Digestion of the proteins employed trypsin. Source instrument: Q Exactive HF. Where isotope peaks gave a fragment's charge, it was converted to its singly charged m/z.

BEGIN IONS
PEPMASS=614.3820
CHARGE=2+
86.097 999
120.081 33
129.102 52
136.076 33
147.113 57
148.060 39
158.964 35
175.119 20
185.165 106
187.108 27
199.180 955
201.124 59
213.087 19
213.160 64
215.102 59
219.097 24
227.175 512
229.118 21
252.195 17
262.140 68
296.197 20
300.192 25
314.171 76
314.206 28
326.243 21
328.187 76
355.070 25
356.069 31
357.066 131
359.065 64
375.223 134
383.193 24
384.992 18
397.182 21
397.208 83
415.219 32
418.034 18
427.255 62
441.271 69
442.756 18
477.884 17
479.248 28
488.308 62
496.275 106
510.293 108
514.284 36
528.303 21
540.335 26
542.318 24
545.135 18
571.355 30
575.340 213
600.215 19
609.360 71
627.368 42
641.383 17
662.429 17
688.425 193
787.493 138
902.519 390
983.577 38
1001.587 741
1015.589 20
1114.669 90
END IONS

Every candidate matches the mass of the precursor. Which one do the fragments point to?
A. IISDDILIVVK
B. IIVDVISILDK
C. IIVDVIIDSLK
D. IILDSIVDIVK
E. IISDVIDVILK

B; IIVDVISILDK.

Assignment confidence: 0.99
Peak labels: [(86.097, "immonium L/I"), (129.102, "y1-H2O"), (147.113, "y1"), (185.165, "int IV-CO"), (187.108, "int VD-CO"), (199.180, "a2"), (201.124, "int IS"), (213.160, "int IV"), (215.102, "int VD"), (227.175, "b2"), (229.118, "int LD"), (262.140, "y2"), (296.197, "int ISI-H2O"), (300.192, "int VIS"), (314.171, "int VDV"), (314.206, "int ISI"), (326.243, "b3"), (328.187, "int IVD"), (375.223, "y3"), (415.219, "int DVIS"), (427.255, "int IVDV"), (441.271, "b4"), (442.756, "y8-H2O^2"), (488.308, "y4"), (540.335, "b5"), (575.340, "y5"), (688.425, "y6"), (787.493, "y7"), (902.519, "y8"), (983.577, "y9-H2O"), (1001.587, "y9"), (1114.669, "y10")]